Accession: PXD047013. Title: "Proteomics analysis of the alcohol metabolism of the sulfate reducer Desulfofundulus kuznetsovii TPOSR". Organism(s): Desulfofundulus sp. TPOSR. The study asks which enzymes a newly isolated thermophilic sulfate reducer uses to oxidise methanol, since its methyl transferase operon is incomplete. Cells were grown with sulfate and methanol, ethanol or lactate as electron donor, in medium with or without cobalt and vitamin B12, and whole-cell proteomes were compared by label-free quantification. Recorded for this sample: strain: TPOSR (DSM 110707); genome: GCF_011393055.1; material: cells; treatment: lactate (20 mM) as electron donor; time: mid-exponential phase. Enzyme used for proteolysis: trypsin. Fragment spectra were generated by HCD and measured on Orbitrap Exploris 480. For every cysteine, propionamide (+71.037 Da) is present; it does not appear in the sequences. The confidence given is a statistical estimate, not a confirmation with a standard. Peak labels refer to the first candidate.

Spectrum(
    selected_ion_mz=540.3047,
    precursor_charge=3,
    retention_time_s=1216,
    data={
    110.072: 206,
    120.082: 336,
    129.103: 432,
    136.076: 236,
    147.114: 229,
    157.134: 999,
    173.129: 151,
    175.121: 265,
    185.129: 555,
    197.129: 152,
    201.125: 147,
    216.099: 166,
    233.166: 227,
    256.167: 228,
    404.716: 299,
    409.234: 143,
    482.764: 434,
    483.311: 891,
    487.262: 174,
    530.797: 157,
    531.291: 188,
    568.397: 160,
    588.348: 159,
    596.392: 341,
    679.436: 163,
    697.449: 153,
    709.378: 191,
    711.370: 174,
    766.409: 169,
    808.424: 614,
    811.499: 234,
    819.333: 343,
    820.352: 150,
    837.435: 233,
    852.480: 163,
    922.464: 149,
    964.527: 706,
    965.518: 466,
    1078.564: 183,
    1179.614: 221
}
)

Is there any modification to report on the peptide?
No, nothing to report.

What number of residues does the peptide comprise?
Residue count: 15.

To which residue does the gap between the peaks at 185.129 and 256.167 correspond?
The observed gap, 71.038, agrees with the residue mass of alanine (A), 71.037.

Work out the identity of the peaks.
Y immonium	136.076
a2	157.134
y1	175.121
b2	185.129
b3	256.167
y8 2+	482.764
y13-NH3 2+	709.378
y8	964.527
y9	1078.564
y10	1179.614

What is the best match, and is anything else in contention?
AIAAITNPTVNSYKR
Confidence in the match: 0.99
Next best: nothing close

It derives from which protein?
Glutamine synthetase (SAMN02745219_02635, A0A1M6JKN4, Desulfofundulus thermosubterraneus), residues 283 to 297.